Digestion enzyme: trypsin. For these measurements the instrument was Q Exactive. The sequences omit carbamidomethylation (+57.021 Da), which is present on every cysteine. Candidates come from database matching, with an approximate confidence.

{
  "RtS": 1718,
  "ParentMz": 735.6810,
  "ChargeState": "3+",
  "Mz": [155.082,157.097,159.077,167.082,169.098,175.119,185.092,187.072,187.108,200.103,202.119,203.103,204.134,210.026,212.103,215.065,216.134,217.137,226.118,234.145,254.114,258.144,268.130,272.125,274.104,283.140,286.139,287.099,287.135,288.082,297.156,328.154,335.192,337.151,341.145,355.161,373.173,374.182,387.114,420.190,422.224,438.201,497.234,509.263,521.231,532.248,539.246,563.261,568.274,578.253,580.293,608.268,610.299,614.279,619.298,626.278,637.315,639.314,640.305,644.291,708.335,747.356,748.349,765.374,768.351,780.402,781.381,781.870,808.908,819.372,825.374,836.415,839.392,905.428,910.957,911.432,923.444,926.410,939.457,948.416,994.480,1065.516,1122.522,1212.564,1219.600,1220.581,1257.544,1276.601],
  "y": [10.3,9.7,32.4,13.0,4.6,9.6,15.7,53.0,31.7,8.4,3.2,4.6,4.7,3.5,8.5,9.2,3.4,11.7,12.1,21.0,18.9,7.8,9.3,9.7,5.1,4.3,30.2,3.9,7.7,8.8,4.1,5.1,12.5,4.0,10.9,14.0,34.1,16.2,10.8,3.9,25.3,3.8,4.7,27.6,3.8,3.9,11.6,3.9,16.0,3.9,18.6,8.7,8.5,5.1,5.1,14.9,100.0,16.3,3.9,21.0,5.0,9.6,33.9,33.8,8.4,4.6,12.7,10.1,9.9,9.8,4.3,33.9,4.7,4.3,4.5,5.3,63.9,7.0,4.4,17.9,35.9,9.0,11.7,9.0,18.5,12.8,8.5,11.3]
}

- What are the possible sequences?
  GEVSPSSPSTGPGAASAQGASSTSK [very high]

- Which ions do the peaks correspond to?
  234.145 = y2 | 335.192 = y3 | 422.224 = y4 | 509.263 = y5 | 580.293 = y6 | 637.315 = y7 | 765.374 = y8 | 836.415 = y9 | 923.444 = y10 | 994.480 = y11 | 1065.516 = y12 | 1219.600 = y14 | 610.299 = y14^2 | 1276.601 = y15 | 781.381 = y18^2 | 187.072 = b2 | 286.139 = b3 | 373.173 = b4 | 644.291 = b7 | 216.134 = y2-H2O | 203.103 = y4-NH3^2 | 563.261 = y6-NH3 | 619.298 = y7-H2O | 747.356 = y8-H2O | 748.349 = y8-NH3 | 374.182 = y8-H2O^2 | 905.428 = y10-H2O | 268.130 = b3-H2O | 355.161 = b4-H2O | 539.246 = b6-H2O | 626.278 = b7-H2O | 159.077 = a2 | 258.144 = a3 | 155.082 = internal GP | 157.097 = internal SP-CO | 167.082 = internal SP-H2O | 169.098 = internal VS-H2O | 185.092 = internal SP | 187.108 = internal VS | 200.103 = internal AQ | 212.103 = internal GPG | 226.118 = internal PGA | 254.114 = internal SPS-H2O | 272.125 = internal SPS | 283.140 = internal GPGA | 287.135 = internal SAQ | 297.156 = internal PGAA | 497.234 = internal PSTGPG

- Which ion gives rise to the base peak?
  The peak at m/z 637.315 is the ion y7, which here means the last 7 residues (GASSTSK), charge 1+.